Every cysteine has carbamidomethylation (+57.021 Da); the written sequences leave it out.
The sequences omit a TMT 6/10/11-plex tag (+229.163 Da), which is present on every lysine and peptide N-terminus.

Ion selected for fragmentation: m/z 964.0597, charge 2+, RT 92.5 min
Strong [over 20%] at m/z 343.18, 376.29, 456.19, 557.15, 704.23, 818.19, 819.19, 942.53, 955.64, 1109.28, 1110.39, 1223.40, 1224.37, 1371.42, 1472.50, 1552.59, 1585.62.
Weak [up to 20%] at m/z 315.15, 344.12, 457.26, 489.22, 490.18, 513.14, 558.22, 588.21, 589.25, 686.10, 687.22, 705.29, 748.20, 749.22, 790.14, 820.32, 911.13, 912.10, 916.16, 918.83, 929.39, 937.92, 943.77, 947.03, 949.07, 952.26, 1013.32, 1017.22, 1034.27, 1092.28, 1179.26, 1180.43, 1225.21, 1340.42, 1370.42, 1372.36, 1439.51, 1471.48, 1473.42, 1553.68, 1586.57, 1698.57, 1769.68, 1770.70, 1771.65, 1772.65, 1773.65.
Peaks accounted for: 315.15 = a1; 343.18 = b1; 376.29 = y1; 456.19 = b2; 457.26 = b2+i; 489.22 = y2; 490.18 = y2+i; 557.15 = b3; 558.22 = b3+i; 588.21 = y3; 686.10 = b4-H2O or y9(2+); 704.23 = b4; 705.29 = b4+i; 748.20 = y4; 790.14 = a5; 818.19 = b5; 911.13 = y5; 1092.28 = y7-NH3; 1109.28 = y7; 1179.26 = b8; 1223.40 = y8; 1370.42 = y9; 1471.48 = y10
Top hit: LLTFNPTYCVLK (0.99)
Mods: only the fixed ones
Formula: C85[13C]8H149N17[15N]2O22S
Precursor mass error: -0.3 ppm
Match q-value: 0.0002
Species: Mus musculus
Measured neutral mass: 1926.105 Da
Residues the ladder does not order: P6-T7

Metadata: Sample species: Mus musculus. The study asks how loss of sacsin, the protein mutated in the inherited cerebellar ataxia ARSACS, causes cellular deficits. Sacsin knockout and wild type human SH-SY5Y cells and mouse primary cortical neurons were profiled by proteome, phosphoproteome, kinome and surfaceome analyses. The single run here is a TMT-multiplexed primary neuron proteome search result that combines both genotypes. The protease here was trypsin. Fragmentation type: CID. Fragment m/z values are accurate only to about 0.5.